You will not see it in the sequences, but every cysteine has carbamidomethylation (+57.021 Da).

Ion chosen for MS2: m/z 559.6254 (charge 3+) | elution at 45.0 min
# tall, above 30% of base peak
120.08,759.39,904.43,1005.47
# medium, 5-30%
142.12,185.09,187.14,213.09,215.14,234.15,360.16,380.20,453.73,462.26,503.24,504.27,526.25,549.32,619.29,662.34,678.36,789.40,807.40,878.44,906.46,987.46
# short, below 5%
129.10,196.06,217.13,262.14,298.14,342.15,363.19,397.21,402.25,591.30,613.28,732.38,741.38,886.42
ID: IGKPTNTSAEEFLNR, probability 90%
Modified residues: none
Formula: C72H117N21O25
Theoretical neutral mass: 1675.8529 Da
Precursor mass error: +0.8 ppm
Intensity explained: 13%
Cleavages seen: 5 of 14
Protein: DUF8204 domain-containing protein (KIW84_076181, A0A9D5A318)
Position in protein: 166-180
Observed mass: 1675.854 Da
Stretches of unproven order: I1-S8, L13-R15
Explained peaks:
402.25: y3
549.32: y4
678.36: y5
807.40: y6
878.44: y7
120.08: imm F
Probably co-isolated: DPFPAEVESK [z=2] - b2 213.09, y2 234.15, b3 360.16, y3 363.19, y4 462.26, y5 591.30, y6 662.34, y7 759.39, y8 906.46

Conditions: Sample origin: Lathyrus oleraceus. Sample conditions: material: chloroplast membrane fraction; extract: sucrose gradient membrane fraction, in-gel tryptic digest. For digestion, trypsin was used. The instrument in this experiment was Orbitrap Eclipse.